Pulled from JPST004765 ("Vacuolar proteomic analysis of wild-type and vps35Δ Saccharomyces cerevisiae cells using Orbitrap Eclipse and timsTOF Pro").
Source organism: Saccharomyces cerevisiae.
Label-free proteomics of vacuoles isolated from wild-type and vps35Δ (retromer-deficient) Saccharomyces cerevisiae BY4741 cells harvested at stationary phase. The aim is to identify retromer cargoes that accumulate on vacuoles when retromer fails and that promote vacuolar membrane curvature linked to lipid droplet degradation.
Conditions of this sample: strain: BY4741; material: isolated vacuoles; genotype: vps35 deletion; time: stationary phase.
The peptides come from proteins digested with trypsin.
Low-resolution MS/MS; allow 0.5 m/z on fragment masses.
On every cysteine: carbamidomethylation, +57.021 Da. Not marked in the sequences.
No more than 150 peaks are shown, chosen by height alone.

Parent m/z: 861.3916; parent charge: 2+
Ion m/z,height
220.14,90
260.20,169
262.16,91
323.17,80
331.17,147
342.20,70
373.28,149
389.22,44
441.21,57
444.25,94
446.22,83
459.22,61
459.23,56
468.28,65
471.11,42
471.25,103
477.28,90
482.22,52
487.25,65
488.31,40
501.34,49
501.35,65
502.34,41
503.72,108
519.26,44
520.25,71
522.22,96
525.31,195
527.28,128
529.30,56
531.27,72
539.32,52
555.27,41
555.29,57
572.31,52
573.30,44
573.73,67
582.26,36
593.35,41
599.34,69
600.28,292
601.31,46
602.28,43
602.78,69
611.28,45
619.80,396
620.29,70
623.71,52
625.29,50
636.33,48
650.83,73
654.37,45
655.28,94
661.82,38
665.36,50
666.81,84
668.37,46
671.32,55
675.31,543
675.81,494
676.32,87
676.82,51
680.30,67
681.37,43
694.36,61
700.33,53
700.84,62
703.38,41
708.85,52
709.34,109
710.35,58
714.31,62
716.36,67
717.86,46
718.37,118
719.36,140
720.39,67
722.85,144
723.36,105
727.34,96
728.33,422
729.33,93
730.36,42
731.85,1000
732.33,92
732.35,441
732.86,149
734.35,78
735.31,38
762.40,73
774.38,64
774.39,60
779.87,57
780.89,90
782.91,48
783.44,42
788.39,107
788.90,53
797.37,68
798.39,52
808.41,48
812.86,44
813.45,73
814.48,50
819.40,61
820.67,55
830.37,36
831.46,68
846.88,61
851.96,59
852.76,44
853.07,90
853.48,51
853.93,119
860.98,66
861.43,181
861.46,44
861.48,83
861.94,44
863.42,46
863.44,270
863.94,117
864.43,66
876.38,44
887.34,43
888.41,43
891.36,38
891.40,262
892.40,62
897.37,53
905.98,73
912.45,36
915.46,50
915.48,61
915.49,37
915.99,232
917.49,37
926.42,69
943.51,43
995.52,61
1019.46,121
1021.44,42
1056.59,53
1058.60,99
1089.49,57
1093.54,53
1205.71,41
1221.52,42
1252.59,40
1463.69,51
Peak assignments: 260.20 y2; 373.28 y3; 501.35 y4; 703.38 y6; 831.46 y7; 342.20 b3; 471.25 b4; 600.28 b5; 728.33 b6; 891.40 b7; 446.22 b7²⁺; 1019.46 b8; 1221.52 b10; 675.31 b11²⁺; 731.85 b12²⁺; 788.39 b13²⁺; 599.34 y5-NH3; 813.45 y7-H2O; 582.26 b5-H2O; 1089.49 b9-NH3; 572.31 a5; 700.33 a6; 863.44 a7; 601.31 b5 M+1; 729.33 b6 M+1; 892.40 b7 M+1
Likeliest peptide: HGFEEQYQSDQLLQ [99%]
Molecular formula: C75H108N20O27
Error: -0.4 ppm
Share of listed intensity explained: 31%
Bonds covered: 10 of 13
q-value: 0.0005
Organism: Saccharomyces cerevisiae
Order not fixed by the main ion series: H1-F3, S9-D10